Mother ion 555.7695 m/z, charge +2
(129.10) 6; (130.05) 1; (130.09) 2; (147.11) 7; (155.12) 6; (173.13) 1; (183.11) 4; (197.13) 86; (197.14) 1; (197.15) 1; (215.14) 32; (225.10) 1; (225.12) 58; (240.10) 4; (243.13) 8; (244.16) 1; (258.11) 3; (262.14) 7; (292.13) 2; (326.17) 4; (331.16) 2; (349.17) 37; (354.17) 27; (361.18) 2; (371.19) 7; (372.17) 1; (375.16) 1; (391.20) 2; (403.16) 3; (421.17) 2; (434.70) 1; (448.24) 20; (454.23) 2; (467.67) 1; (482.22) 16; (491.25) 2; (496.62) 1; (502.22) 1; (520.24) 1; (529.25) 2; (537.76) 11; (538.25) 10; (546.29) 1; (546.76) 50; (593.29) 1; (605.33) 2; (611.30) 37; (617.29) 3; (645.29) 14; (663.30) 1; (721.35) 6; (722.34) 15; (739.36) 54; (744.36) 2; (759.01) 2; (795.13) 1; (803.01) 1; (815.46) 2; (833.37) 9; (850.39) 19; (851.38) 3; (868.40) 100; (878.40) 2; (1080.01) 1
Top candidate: (ac)-SLEQYVSDK
Match probability: 99%
PTMs: acetylation on the N-terminus; Formula: C48H75N11O19; Monoisotopic mass: 1109.5241 Da; Error: +0.3 ppm; Protein: Pre-mRNA-splicing factor ATP-dependent RNA helicase-like protein cdc28 (cdc28, Q10752); Species: Schizosaccharomyces pombe; Residues whose order the peaks leave open: none
Peak assignments:
* 129.10 = y1-H2O
* 130.05 = b1
* 130.09 = y1-NH3
* 147.11 = y1
* 215.14 = a2
* 225.12 = b2-H2O
* 240.10 = internal EQ-H2O
* 243.13 = b2
* 258.11 = internal EQ
* 262.14 = y2
* 292.13 = internal QY
* 331.16 = y3-H2O
* 349.17 = y3
* 354.17 = b3-H2O
* 361.18 = y6-H2O 2+
* 371.19 = internal LEQ
* 391.20 = internal QYV
* 403.16 = internal EQY-H2O
* 421.17 = internal EQY
* 434.70 = y7 2+
* 448.24 = y4
* 482.22 = b4-H2O
* 491.25 = y8 2+
* 520.24 = internal EQYV
* 546.76 = precursor-H2O 2+
* 593.29 = y5-H2O
* 611.30 = y5
* 645.29 = b5-H2O
* 663.30 = b5
* 721.35 = y6-H2O
* 722.34 = y6-NH3
* 739.36 = y6
* 850.39 = y7-H2O
* 851.38 = y7-NH3
* 868.40 = y7

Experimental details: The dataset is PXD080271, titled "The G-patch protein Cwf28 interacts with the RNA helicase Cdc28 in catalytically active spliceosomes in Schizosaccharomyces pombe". Material from Schizosaccharomyces pombe was analysed. Recorded for this sample: strain: h- cwf28-TAP::KanMX4; genotype: Cwf28 C-terminally TAP-tagged; material: tandem affinity purification eluate from cells; treatment: bait: Cwf28-TAP; medium: YE + 5S, 32 °C; extract: tandem affinity purification, tryptic digest. Protein digestion was performed with trypsin. Fragmentation by HCD; spectra measured on LTQ Orbitrap Elite.